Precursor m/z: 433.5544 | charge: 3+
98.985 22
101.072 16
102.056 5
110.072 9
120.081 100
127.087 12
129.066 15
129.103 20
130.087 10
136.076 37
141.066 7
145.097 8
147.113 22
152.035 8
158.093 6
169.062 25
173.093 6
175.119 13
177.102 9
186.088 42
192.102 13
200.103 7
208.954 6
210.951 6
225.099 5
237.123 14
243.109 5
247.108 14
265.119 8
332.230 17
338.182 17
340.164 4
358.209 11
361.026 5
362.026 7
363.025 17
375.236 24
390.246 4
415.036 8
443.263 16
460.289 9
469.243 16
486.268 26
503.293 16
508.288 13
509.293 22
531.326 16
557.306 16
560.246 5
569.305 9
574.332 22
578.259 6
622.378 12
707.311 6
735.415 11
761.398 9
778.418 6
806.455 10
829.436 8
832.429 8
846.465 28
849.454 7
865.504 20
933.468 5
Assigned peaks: y1 +K (147.113), y3 +GK(+43.01) (375.236), y4 +Q (503.293), y5 +A (574.332), y7 +GF (778.418), y8 +A (849.454), b2 +GQ (186.088), b6 (578.259), y1-H2O (129.103), y1-NH3 (130.087), y3-NH3 (358.209), y4-NH3 (486.268), y5-NH3 (557.306), y7-NH3 (761.398), y8-NH3 (832.429), b2-NH3 (169.062), b6-H2O (560.246), b7-H2O (707.311), a2 (158.093), int(AG) (129.066), int(TA-CO) (145.097), int(TA) (173.093), int(AQ) (200.103), int(YT-CO) (237.123), int(YT-H2O) (247.108), int(YT) (265.119), imm(Q) (101.072), imm(F) (120.081), imm(Y) (136.076)
Possible sequences:
  GQYTAGFAQGK(+43.01)K - 0.90
Calculated monoisotopic mass: 1297.6415 Da
Matched intensity: 56%
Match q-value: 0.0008
Protein match: Glucose-6-phosphate 1-dehydrogenase (zwf, A0A144H1I3)
Protein's organism: Enterobacter cloacae
Neutral mass: 1297.641 Da
Stretches of unproven order: G1-Q2, Y3-T4, G10-K11

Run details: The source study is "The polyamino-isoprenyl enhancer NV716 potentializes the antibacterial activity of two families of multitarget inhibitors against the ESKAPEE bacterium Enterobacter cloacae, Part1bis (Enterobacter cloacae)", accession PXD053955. The specimen is from Enterobacter cloacae. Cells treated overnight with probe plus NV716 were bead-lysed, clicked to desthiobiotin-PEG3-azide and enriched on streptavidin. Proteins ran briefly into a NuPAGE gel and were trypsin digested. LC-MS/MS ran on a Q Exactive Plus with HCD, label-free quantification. Recorded for this sample: strain: ATCC 23355; material: cell lysate; extract: streptavidin enrichment of click-labelled proteins. The protein sample was treated with trypsin for digestion. The mass spectrometer was Q Exactive Plus. Where isotope peaks gave a fragment's charge, it was converted to its singly charged m/z.